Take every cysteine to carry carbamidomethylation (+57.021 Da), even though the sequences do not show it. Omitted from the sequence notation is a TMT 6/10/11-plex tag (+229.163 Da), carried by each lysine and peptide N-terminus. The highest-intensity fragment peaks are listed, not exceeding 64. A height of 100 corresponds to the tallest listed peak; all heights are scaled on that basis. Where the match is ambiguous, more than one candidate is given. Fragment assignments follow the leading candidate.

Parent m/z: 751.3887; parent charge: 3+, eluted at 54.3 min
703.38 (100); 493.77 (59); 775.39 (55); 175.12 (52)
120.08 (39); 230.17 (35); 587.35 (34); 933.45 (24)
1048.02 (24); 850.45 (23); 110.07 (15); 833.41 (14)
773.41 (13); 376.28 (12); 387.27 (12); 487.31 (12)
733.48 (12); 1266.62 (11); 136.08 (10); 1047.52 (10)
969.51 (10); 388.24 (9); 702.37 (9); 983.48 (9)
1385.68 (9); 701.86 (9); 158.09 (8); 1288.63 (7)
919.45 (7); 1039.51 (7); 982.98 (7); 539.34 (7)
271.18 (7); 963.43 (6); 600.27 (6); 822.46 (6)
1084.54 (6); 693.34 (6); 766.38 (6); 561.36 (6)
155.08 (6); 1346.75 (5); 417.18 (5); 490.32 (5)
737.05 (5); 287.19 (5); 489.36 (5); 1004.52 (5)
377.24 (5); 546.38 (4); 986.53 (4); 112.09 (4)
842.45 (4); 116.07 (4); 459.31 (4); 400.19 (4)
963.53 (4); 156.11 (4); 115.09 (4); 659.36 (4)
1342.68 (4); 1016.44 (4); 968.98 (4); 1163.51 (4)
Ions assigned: {"imm. R-NH3": 112.09, "imm. F": 120.08, "int PG": 155.08, "y1-NH3": 158.09, "y1": 175.12, "whole tag": 230.17, "y2-NH3": 271.18, "b1": 287.19, "y3": 387.27, "b2": 388.24, "int DGRA": 400.19, "int DFPG": 417.18, "a3": 459.31, "b3": 487.31, "y9^2": 493.77, "y5": 587.35, "y13-NH3^2": 693.34, "y13^2": 701.86, "y6": 702.37, "b5": 703.38, "y14-H2O^2": 766.38, "y7": 773.41, "y14^2": 775.39, "a6": 822.46, "b14^2": 833.41, "b6": 850.45, "b16^2": 933.45, "y9-NH3": 969.51, "b17^2": 982.98, "y18^2": 983.48, "y9": 986.53, "b8": 1004.52, "b18^2": 1039.51, "y10-NH3": 1084.54, "b10": 1266.62, "y12-NH3": 1288.63, "y13-NH3": 1385.68}
Peptide matches:
1. GTVTDFPGFDGRADAEVLR | almost certain, 99%
Elemental formula: C96[13C]4H155N26[15N]O32 | Calculated monoisotopic mass: 2251.1436 Da | Precursor mass error: +0.3 ppm | Intensity explained: 78% | Backbone bonds with an ion: 13 of 18 | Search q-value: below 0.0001 | Species: Mus musculus | Measured neutral mass: 2251.144 Da | Order not shown by the fragments: T4-D5, P7-G8, F9-D10, G11-R12, A15-E16

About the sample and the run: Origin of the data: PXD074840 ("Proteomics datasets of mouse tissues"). Species of origin: Mus musculus. Conditions of this sample: strain: C57BL/6N; sex: male and female mixed in TMT set. For digestion, trypsin was used. The fragmentation method was HCD, and the measurements were made on Orbitrap Exploris 240.